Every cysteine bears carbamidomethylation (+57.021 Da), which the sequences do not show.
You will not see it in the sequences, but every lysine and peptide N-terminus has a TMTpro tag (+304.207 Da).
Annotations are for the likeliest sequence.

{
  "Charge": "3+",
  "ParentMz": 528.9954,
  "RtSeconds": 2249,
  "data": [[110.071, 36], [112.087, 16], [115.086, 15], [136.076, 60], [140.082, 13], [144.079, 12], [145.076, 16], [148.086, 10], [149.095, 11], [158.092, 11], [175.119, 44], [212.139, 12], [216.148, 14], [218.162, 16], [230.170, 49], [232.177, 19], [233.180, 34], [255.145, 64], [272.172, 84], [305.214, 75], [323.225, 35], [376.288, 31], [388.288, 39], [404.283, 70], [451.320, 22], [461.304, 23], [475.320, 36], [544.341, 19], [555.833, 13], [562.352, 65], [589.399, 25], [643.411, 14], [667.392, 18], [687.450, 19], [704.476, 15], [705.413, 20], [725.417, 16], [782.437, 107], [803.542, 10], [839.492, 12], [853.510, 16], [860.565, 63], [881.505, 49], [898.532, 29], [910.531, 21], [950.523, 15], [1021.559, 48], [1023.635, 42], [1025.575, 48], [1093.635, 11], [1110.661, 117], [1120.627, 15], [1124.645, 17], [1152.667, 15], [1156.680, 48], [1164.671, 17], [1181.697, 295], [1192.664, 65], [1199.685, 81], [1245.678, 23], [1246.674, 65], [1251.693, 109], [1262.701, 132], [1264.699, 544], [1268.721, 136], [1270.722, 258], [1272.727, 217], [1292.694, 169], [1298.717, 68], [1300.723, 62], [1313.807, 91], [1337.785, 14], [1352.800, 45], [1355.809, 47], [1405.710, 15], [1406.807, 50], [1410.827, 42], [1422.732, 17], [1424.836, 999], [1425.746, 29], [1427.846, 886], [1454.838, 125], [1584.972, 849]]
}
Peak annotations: 175.119: y1 +R | 272.172: y2 +P | 704.476: y3 +K | 803.542: y4 +V | 860.565: y5 +G | 1023.635: y6 +Y | 1110.661: y7 +S | 555.833: y7²⁺ | 1181.697: y8 +A | 404.283: b1 +V | 475.320: b2 +A | 562.352: b3 +S | 725.417: b4 +Y | 782.437: b5 +G | 881.505: b6 +V | 1313.807: b7 +K | 158.092: y1-NH3 | 255.145: y2-NH3 | 687.450: y3-NH3 | 1093.635: y7-NH3 | 1164.671: y8-NH3 | 544.341: b3-H2O | 376.288: a1 | 853.510: a6 | 1584.972: precursor | 112.087: Imm-R-NH3 | 136.076: Imm-Y | 305.214: cleaved tag
Sequences that fit:
1. VASYGVKPR (prob. 99%)
Mods: only the fixed ones; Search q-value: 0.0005; Neutral mass: 1583.964 Da; Order not fixed by the main ion series: none

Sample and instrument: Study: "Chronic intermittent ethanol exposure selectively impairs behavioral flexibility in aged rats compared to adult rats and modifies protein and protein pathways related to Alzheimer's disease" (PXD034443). Sample organism: Rattus norvegicus. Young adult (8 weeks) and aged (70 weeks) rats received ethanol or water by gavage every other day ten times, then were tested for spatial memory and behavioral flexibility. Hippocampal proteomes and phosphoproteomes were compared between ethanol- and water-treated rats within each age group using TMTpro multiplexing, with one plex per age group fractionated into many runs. Sample conditions: material: hippocampus; time: aged (70 weeks old at start); tmt mix: ethanol gavage and water gavage rats; fraction: 5. enzyme=trypsin. Instrument: Q Exactive HF.